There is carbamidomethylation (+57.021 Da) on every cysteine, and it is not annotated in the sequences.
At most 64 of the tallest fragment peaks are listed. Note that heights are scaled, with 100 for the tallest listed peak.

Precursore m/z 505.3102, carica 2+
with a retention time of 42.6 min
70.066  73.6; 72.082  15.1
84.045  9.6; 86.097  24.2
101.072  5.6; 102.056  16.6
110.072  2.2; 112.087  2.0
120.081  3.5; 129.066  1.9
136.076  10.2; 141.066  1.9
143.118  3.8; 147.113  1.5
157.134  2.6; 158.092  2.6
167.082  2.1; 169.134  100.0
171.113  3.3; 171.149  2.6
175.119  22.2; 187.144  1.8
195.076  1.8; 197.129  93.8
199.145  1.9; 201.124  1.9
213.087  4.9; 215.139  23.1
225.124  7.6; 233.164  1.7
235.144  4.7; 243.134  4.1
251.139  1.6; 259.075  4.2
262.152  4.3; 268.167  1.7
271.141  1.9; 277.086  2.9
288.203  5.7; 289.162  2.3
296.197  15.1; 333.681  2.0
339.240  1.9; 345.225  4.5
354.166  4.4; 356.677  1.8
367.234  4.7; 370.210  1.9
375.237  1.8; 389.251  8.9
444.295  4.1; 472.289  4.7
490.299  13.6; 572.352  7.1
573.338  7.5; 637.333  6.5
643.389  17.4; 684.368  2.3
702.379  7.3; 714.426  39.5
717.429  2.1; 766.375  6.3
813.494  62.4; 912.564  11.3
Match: PVVAAQVGLR (prob. 99%)
Mods: none
Elemental formula: C45H80N14O12
Calculated monoisotopic mass: 1008.6080 Da
Mass error: -2.1 ppm
Protein match: Phosphoserine phosphatase (Pden_0812, A1B080)
Position in protein: 260-269
Protein's organism: Paracoccus denitrificans
Measured neutral mass: 1008.606 Da
Order not shown by the fragments: none
Peak annotations:
70.066  73.6 [P immonium]; 72.082  15.1 [V immonium]
84.045  9.6 [Q-NH3 immonium]; 86.097  24.2 [L/I immonium]
101.072  5.6 [Q immonium]; 102.056  16.6 [?]
110.072  2.2 [?]; 112.087  2.0 [R-NH3 immonium]
120.081  3.5 [?]; 129.066  1.9 [?]
136.076  10.2 [?]; 141.066  1.9 [?]
143.118  3.8 [VA-CO internal]; 147.113  1.5 [?]
157.134  2.6 [?]; 158.092  2.6 [y1-NH3]
167.082  2.1 [?]; 169.134  100.0 [a2]
171.113  3.3 [VA internal]; 171.149  2.6 [VV-CO internal]
175.119  22.2 [y1]; 187.144  1.8 [?]
195.076  1.8 [?]; 197.129  93.8 [b2]
199.145  1.9 [VV internal]; 201.124  1.9 [?]
213.087  4.9 [?]; 215.139  23.1 [?]
225.124  7.6 [?]; 233.164  1.7 [?]
235.144  4.7 [?]; 243.134  4.1 [?]
251.139  1.6 [?]; 259.075  4.2 [?]
262.152  4.3 [?]; 268.167  1.7 [?]
271.141  1.9 [AAQ internal]; 277.086  2.9 [?]
288.203  5.7 [y2]; 289.162  2.3 [?]
296.197  15.1 [b3]; 333.681  2.0 [?]
339.240  1.9 [a4]; 345.225  4.5 [y3]
354.166  4.4 [?]; 356.677  1.8 [?]
367.234  4.7 [b4]; 370.210  1.9 [VAAQ internal]
375.237  1.8 [?]; 389.251  8.9 [?]
444.295  4.1 [y4]; 472.289  4.7 [?]
490.299  13.6 [?]; 572.352  7.1 [y5]
573.338  7.5 [?]; 637.333  6.5 [?]
643.389  17.4 [y6]; 684.368  2.3 [?]
702.379  7.3 [?]; 714.426  39.5 [y7]
717.429  2.1 [?]; 766.375  6.3 [?]
813.494  62.4 [y8]; 912.564  11.3 [y9]

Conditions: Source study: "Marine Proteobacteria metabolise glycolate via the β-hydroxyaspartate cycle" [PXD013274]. Species: Paracoccus denitrificans PD1222. Recorded for this sample: strain: PD1222; material: cells; time: mid-exponential phase; extract: SDS lysate, tryptic peptides (SP3). Protease for the digest: trypsin. Acquisition was done on Q Exactive.